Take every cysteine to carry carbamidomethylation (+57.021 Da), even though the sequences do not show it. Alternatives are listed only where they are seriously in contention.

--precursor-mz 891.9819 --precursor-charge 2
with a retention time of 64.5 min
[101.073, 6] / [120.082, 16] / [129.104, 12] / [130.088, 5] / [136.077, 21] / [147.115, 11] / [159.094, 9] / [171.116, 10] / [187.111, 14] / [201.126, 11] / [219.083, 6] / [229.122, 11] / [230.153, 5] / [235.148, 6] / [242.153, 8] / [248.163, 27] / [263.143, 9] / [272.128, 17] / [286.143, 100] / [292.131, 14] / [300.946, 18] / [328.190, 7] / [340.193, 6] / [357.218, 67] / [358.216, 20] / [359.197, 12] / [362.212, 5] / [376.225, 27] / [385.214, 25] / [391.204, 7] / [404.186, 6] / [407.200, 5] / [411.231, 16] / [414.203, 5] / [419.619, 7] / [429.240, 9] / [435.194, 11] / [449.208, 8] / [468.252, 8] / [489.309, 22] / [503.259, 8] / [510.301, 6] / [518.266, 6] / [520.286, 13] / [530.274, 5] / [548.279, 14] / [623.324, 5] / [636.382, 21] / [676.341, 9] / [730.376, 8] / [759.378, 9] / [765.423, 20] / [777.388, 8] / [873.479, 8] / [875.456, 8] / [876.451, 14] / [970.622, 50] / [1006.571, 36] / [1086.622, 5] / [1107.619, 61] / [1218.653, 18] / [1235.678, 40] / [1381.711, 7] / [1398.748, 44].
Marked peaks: 147.12 -> y1+; 248.16 -> y2+; 376.23 -> y3+; 489.31 -> y4+; 636.38 -> y5+; 765.42 -> y6+; 1006.57 -> y8+; 1107.62 -> y9+; 1235.68 -> y10+; 1398.75 -> y11+; 171.12 -> b2+; 286.14 -> b3+; 385.21 -> b4+; 548.28 -> b5+; 676.34 -> b6+; 777.39 -> b7+; 129.10 -> y1-H2O+; 130.09 -> y1-NH3+; 230.15 -> y2-H2O+; 358.22 -> y3-H2O+; 359.20 -> y3-NH3+; 876.45 -> y7-NH3+; 1218.65 -> y10-NH3+; 1381.71 -> y11-NH3+; 530.27 -> b5-H2O+; 759.38 -> b7-H2O+; 357.22 -> a4+; 520.29 -> a5+; 235.15 -> int. VY-CO; 242.15 -> int. IQ; 263.14 -> int. VY; 272.13 -> int. GDV; 292.13 -> int. YQ; 391.20 -> int. VYQ; 435.19 -> int. GDVY; 518.27 -> int. IQEF; 101.07 -> Q immonium; 120.08 -> F immonium; 136.08 -> Y immonium
Matches: {"LGDVYQTIQEFIQTK": "99%"}
Bond coverage: 12 of 14; Protein match: DNA repair exonuclease (RAK27_15580, A0AAW9KAC1); Precursor neutral mass: 1781.949 Da; Stretches of unproven order: L1-G2, I8-Q9

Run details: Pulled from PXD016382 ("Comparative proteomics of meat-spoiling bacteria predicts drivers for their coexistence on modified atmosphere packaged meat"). Sample details: material: bacterial cells; medium: meat simulation medium; time: exponential growth phase. The proteins underwent trypsin digestion. Note that the data were acquired on Q Exactive HF-X with HCD fragmentation.